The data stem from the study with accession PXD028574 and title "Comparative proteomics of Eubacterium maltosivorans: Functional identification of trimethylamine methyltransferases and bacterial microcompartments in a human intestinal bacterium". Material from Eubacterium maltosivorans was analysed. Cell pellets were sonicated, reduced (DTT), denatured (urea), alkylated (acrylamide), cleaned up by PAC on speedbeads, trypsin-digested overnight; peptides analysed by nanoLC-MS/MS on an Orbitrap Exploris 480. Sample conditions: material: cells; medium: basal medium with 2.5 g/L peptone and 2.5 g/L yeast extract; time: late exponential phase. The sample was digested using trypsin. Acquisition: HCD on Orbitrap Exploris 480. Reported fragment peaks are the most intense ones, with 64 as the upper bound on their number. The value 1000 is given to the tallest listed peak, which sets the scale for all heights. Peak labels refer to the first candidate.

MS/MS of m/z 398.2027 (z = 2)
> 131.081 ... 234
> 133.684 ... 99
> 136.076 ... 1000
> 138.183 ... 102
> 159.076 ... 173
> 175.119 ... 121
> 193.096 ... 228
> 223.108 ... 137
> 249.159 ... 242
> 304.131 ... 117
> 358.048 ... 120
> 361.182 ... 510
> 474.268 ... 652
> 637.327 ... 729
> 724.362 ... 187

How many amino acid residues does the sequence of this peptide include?
It contains 7 residues.

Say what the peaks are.
- y(1) +R, 175.12
- y(3) +GE, 361.18
- y(4) +L, 474.27
- y(5) +Y, 637.33
- y(6) +S, 724.36
- b(2) +AS, 159.08
- b(3)-18, 304.13
- a(2), 131.08
- imm(Y), 136.08

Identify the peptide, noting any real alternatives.
ASYLGER (confident, 99%)

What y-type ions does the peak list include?
y1, y3, y4, y5 and y6.

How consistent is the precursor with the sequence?
With a calculated m/z of 398.2034, the error comes to -1.8 ppm.

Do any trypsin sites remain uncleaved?
Zero missed sites.